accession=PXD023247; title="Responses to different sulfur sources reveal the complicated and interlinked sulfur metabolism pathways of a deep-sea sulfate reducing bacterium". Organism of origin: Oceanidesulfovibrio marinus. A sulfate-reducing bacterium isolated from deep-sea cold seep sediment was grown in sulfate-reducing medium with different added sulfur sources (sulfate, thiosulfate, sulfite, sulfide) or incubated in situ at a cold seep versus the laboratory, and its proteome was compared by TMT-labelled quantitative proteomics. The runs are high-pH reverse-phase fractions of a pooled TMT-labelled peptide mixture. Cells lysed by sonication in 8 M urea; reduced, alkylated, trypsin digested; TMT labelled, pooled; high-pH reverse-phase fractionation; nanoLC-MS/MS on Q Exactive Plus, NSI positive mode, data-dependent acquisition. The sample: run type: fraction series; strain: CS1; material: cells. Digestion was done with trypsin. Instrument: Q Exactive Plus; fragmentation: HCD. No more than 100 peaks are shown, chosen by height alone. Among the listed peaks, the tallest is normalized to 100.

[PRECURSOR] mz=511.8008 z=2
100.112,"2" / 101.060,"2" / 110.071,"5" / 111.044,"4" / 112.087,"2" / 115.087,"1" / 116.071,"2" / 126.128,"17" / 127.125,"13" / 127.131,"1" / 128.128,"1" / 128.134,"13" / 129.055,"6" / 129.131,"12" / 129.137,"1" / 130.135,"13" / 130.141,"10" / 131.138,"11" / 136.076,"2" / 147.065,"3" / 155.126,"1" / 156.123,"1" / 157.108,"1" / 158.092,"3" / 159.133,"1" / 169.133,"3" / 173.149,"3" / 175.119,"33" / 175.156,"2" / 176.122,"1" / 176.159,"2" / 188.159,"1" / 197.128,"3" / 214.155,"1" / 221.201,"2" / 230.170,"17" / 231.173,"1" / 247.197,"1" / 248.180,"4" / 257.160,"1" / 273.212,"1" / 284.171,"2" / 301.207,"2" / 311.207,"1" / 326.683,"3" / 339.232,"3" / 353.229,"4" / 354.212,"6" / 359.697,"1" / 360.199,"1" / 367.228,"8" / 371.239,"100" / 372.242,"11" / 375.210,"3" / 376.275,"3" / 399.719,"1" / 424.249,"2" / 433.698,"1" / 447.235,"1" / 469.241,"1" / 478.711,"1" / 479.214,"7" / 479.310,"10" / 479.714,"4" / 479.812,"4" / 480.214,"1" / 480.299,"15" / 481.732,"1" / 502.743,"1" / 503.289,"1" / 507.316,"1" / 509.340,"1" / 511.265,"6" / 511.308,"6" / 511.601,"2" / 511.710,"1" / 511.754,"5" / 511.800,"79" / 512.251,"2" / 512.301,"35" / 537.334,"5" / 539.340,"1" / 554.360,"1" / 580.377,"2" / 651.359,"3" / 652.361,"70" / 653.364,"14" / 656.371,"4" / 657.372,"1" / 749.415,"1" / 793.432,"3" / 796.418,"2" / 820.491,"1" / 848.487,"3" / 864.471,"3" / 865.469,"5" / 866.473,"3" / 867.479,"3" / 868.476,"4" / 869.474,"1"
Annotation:
110.07 imm H
112.09 imm R-NH3
126.13 reporter
127.13 reporter
127.13 reporter
128.13 reporter
128.13 reporter
129.13 reporter
129.14 reporter
130.14 reporter
130.14 reporter
131.14 reporter
157.11 y1-H2O
158.09 y1-NH3
169.13 int(PV-CO)
175.12 y1
176.12 y1 iso1
197.13 int(PV)
230.17 intact tag
231.17 intact tag iso1
257.16 y2-NH3
326.68 b4(2+)
339.23 a1
353.23 y3-H2O
354.21 y3-NH3
367.23 b1
371.24 y3
372.24 y3 iso1
375.21 b5(2+)
424.25 b2
469.24 y4-NH3
503.29 precursor-NH3(2+)
509.34 a3
511.80 precursor(2+)
512.30 precursor(2+) iso1
537.33 b3
652.36 b4
653.36 b4 iso1
656.37 y6
657.37 y6 iso1
749.42 b5
820.49 a6
848.49 b6
Putative IDs:
1) [TMT6plex]-HGLDPVR - near certain, 98%
Mods: a TMT 6/10/11-plex tag on the N-terminus | Share of listed intensity explained: 78% | Bond coverage: 6 of 6 | Taxon: Oceanidesulfovibrio marinus | Precursor neutral mass: 1021.587 Da | Cleavage: one end was not made by the enzyme